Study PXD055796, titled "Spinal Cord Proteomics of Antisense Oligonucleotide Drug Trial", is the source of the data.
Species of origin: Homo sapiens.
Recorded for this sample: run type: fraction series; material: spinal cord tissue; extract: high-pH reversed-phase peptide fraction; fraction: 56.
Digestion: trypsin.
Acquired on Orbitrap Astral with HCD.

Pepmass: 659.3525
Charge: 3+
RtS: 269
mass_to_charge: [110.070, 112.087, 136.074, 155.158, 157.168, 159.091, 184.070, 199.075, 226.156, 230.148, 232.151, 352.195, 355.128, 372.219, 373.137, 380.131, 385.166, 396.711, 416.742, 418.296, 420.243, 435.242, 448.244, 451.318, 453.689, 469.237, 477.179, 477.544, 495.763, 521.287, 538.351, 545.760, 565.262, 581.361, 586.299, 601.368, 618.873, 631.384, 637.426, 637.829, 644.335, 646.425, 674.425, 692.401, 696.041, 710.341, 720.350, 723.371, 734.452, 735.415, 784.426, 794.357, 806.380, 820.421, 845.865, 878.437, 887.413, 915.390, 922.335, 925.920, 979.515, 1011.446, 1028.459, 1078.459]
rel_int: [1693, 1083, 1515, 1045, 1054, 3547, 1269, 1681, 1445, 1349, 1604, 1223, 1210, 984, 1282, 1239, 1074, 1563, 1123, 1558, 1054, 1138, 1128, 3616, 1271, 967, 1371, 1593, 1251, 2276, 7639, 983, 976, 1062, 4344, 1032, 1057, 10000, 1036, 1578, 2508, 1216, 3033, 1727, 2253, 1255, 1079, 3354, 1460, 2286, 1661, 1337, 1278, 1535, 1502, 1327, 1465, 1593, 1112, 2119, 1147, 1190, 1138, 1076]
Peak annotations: 451.318 is y1, 538.351 is y2, 637.426 is y3, 735.415 is b4
Proposed peptides:
- [TMTpro]-VTETEDTQMVSK[TMTpro] (prob. 90%)
PTMs: a TMTpro tag on the N-terminus and a TMTpro tag on K12
Chemical formula: C71[13C]14H144N16[15N]4O30S
Theoretical neutral mass: 1975.0429 Da
Mass error: -3.7 ppm
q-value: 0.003
Species: Homo sapiens
Observed mass: 1975.036 Da
Residues the ladder does not order: V1-T4, E5-M9